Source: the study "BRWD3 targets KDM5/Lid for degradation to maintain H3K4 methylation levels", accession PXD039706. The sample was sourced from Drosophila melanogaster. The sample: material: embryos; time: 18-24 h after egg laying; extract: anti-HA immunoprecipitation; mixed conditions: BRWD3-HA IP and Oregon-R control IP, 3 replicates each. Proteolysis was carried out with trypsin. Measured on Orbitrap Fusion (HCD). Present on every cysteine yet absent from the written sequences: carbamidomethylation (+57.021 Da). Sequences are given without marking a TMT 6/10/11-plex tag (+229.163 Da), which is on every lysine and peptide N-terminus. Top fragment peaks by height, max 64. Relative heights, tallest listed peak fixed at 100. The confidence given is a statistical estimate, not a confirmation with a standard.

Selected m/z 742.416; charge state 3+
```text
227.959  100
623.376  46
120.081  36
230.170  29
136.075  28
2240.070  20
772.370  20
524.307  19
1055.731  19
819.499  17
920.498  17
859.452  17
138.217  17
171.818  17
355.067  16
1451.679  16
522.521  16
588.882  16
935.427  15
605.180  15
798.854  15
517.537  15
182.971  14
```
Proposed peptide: FFVPVFEPLPPQYFLR
Estimated confidence: 0.90
Chemical formula: C111[13C]4H162N21[15N]O23 | Calculated monoisotopic mass: 2224.2288 Da | Share of listed intensity explained: 36% | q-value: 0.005 | Protein's organism: Drosophila melanogaster | Stretches of unproven order: F1-F2, P4-V5, F6-L9, P10-R16
Ions assigned: 120.08 (Imm-F); 136.08 (Imm-Y); 230.17 (whole tag); 524.31 (b2); 623.38 (b3); 819.50 (b5); 920.50 (y7)